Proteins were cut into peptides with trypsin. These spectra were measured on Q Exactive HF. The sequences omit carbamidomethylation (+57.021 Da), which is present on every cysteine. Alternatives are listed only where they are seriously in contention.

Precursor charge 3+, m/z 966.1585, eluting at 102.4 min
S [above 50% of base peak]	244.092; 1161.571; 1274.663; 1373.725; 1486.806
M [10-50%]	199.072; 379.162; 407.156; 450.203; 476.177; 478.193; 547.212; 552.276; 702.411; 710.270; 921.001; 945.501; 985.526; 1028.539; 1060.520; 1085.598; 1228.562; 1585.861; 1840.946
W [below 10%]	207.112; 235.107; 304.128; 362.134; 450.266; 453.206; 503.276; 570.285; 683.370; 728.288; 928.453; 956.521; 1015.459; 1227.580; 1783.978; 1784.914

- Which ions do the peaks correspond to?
    207.112 internal-AY-28
  235.107 internal-AY
  244.092 b3
  379.162 a4
  407.156 b4
  478.193 b5
  503.276 y4
  547.212 b6-18
  702.411 y6
  710.270 b7-18
  728.288 b7
  921.001 y17^2
  945.501 y8
  956.521 y18^2
  1028.539 y20^2
  1060.520 y9
  1161.571 y10
  1274.663 y11
  1373.725 y12
  1486.806 y13
  1585.861 y14
  1783.978 y16

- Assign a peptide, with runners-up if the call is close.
  N[Deamidated]GAYASYLSGAGPTVIVLTDQDKADQIK
Confidence in the match: 0.98